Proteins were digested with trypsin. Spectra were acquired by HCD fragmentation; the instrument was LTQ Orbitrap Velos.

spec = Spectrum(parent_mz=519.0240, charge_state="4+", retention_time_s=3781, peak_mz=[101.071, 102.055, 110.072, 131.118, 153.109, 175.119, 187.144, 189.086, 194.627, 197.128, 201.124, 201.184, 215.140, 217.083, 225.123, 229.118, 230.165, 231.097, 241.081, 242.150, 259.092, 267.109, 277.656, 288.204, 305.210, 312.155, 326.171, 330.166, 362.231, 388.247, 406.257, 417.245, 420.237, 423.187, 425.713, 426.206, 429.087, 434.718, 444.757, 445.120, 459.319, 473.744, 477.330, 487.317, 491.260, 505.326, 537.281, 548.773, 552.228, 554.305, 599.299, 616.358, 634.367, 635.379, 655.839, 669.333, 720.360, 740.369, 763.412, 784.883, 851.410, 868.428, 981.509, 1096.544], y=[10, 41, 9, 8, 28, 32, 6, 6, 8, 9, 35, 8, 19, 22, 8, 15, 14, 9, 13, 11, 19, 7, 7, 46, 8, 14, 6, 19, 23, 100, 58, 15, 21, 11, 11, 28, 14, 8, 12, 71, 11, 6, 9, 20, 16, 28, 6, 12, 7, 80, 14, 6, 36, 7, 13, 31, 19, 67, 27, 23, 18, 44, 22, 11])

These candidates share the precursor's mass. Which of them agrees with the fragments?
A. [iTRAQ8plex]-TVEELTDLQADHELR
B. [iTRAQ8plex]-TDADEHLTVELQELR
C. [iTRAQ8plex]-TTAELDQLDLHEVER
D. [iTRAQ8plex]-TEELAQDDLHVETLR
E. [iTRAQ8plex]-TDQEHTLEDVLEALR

Result: A, [iTRAQ8plex]-TVEELTDLQADHELR.

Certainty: 99%
Identified fragments:
immonium Q	101.071
immonium E	102.055
immonium H	110.072
y1	175.119
int. LT-28	187.144
int. TD-28	189.086
int. LT-18	197.128
int. VE-28	201.124
int. LT	215.140
int. TD	217.083
int. VE	229.118
int. EE-28	231.097
int. EE-18	241.081
int. LQ	242.150
int. EE	259.092
int. HE	267.109
y4^2	277.656
y2	288.204
cleaved tag	305.210
int. LTD-18	312.155
int. LTD	330.166
b1	406.257
y3	417.245
y7-18^2	425.713
y7-17^2	426.206
y7^2	434.718
a2	477.330
b2-18	487.317
y8^2	491.260
b2	505.326
y4-17	537.281
y9^2	548.773
y4	554.305
y10^2	599.299
b3-18	616.358
b3	634.367
b3 isotope	635.379
y11^2	655.839
y5	669.333
y12^2	720.360
y6	740.369
b4	763.412
y13^2	784.883
y7-17	851.410
y7	868.428
y8	981.509
y9	1096.544